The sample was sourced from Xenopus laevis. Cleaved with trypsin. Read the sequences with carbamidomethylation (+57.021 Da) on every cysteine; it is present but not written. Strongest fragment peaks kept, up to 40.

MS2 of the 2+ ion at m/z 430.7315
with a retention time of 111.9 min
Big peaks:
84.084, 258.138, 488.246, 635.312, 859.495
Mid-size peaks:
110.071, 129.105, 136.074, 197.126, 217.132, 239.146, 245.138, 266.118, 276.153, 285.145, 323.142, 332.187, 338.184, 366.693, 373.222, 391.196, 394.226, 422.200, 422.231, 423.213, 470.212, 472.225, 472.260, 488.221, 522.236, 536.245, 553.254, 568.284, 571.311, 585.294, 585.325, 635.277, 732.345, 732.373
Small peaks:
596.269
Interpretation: KPFPDEK 0.99
Intensity explained: 40%; Backbone bonds with an ion: 5 of 6; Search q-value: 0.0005; Neutral mass: 859.448 Da; Stretches of unproven order: E6-K7
Marked peaks: 84.084 -> immonium K-NH3; 258.138 -> y2-H2O; 488.246 -> y4; 635.312 -> y5; 129.105 -> y1-H2O; 732.345 -> y6; 276.153 -> y2; 470.212 -> y4-H2O; 568.284 -> b5-NH3; 585.294 -> b5; 366.693 -> y6²⁺; 391.196 -> y3; 422.231 -> p-NH3²⁺; 373.222 -> b3